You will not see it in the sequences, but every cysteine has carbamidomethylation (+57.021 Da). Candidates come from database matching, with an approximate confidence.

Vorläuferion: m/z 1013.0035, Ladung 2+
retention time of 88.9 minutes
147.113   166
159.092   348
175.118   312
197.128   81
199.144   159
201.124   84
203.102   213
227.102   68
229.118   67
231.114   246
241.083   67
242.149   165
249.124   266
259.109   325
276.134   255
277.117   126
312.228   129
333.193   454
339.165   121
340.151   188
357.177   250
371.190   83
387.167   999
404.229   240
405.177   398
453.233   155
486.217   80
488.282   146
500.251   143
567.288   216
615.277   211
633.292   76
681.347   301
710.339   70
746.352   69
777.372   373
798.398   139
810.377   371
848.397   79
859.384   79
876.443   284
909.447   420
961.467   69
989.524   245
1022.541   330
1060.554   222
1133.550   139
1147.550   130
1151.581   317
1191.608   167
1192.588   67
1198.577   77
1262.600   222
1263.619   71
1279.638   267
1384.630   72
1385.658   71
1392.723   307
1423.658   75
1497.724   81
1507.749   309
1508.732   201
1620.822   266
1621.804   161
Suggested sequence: EFQLDLQELVENYAWK, 99%
Modified residues: none; Elemental formula: C94H137N21O29; Intensity explained: 65%; Bonds covered: 14 of 15; Taxon: Dreissena polymorpha; Order not shown by the fragments: E1-F2
Ion assignments: 147.11: y1; 333.19: y2; 404.23: y3; 567.29: y4; 681.35: y5; 810.38: y6; 909.45: y7; 1022.54: y8; 1151.58: y9; 1279.64: y10; 1392.72: y11; 1507.75: y12; 1620.82: y13; 277.12: b2; 405.18: b3; 633.29: b5; 1621.80: b13; 1133.55: y9-H2O; 1262.60: y10-NH3; 259.11: b2-H2O; 387.17: b3-H2O; 500.25: b4-H2O; 615.28: b5-H2O; 1198.58: b10-NH3; 249.12: a2; 201.12: internal LD-CO; 229.12: internal LD; 242.15: internal QL; 276.13: internal FQ; 357.18: internal QLD; 486.22: internal DLQE; 159.09: immonium W

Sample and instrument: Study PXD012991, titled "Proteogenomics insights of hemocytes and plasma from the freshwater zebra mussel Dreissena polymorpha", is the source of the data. Sample from Dreissena polymorpha. Digestion enzyme: trypsin. The instrument in this experiment was Q Exactive.